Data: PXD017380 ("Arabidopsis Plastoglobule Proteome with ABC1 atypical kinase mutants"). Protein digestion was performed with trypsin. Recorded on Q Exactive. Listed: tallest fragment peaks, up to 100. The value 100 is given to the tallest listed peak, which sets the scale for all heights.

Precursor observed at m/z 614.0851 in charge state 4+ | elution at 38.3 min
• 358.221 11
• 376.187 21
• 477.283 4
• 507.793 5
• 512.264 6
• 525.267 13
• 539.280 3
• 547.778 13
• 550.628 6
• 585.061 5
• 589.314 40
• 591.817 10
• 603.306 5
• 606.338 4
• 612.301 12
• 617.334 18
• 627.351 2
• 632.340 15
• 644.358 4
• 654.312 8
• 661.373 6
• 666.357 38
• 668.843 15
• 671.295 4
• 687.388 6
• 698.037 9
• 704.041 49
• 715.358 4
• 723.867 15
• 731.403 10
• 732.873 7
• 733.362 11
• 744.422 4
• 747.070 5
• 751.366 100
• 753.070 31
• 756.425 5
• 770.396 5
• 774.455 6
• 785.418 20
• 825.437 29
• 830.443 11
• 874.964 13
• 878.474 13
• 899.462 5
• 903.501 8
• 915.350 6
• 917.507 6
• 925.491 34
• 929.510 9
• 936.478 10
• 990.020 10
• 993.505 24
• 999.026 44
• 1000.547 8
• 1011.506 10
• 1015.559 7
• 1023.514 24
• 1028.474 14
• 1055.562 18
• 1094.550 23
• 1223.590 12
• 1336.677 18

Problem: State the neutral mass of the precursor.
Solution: The calculation (m/z − 1.00728) × 4 returns 2452.311 Da.

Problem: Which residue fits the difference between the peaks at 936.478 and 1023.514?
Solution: Delta = 87.036; match: serine (S) (residue mass 87.032).

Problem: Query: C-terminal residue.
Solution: Residue: lysine (K).

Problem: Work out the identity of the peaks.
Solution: 376.187: y7^2 | 512.264: y10^2 | 525.267: y5 | 547.778: y11^2 | 550.628: y15^3 | 589.314: y21^4 | 612.301: y12^2 | 617.334: y17^3 | 654.312: y6 | 666.357: y18^3 | 668.843: y13^2 | 687.388: b6-H2O | 704.041: y19^3 | 723.867: y14-H2O^2 | 732.873: y14^2 | 733.362: y7-H2O | 751.366: y7 | 753.070: y20^3 | 785.418: y21^3 | 825.437: y15^2 | 874.964: y16^2 | 925.491: y17^2 | 936.478: y9 | 990.020: y18-H2O^2 | 999.026: y18^2 | 1023.514: y10 | 1055.562: y19^2 | 1094.550: y11 | 1223.590: y12 | 1336.677: y13

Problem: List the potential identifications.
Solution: VPFLFTVK[+57.0215]QLEASGKPESFSGK
How sure: 0.90